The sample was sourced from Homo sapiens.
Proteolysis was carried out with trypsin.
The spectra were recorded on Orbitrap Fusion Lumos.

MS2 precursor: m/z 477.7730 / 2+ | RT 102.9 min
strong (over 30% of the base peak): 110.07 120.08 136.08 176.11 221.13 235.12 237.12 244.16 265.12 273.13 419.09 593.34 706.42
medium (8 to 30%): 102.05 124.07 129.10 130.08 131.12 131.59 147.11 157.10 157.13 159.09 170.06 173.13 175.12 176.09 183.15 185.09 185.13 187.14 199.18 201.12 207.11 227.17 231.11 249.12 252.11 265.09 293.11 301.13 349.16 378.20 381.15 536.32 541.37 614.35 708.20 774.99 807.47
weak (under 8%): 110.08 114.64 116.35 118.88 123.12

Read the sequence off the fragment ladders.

For the precursor at m/z 477.7730 in charge state 2+, the neutral mass is 953.531 Da.

With water plus a proton (19.018) as the starting point, the y ladder from the C-terminus reads:
y1 175.12: +156.10 = R
y 536.32: +361.20 = a stretch of undetermined residues
y 593.34: +57.02 = G
y 706.42: +113.08 = L/I
y 807.47: +101.05 = T
Gap from the last y ion to MH+: 147.07 = F

Result: FTLG<gap 361.20>R, incomplete where a mass is shown. L = Leu or Ile.

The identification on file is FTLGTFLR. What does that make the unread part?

361.20 = TFL (calculated 361.200)
Peptide mass: 953.533 Da (calculated).

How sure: confident
Annotated peaks: 120.08 (immonium F) | 175.12 (y1) | 221.13 (a2) | 231.11 (b2-H2O) | 249.12 (b2) | 536.32 (y4) | 593.34 (y5) | 706.42 (y6) | 807.47 (y7)